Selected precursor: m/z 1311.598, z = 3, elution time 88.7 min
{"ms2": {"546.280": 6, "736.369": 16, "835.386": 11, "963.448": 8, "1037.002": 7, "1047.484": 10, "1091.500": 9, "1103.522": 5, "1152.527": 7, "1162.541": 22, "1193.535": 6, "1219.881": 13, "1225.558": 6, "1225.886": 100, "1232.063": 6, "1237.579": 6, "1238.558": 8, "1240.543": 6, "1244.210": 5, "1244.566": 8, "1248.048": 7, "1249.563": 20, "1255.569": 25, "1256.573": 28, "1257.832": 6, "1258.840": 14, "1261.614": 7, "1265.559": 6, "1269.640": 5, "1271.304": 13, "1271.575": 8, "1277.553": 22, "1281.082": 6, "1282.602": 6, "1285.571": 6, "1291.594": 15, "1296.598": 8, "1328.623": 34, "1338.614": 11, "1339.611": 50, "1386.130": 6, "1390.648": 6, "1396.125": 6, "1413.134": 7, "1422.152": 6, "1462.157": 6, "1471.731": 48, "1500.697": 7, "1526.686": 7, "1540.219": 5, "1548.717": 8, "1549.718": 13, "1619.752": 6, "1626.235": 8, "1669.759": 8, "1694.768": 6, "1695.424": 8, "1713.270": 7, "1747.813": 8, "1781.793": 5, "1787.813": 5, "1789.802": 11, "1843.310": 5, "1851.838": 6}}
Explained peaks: -
Call: unidentified
Measured neutral mass: 3931.772 Da

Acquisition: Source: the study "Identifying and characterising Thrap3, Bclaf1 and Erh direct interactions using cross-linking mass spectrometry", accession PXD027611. Sample species: Mus musculus. The proteins had been digested by trypsin. Acquired on Orbitrap Fusion Lumos with CID.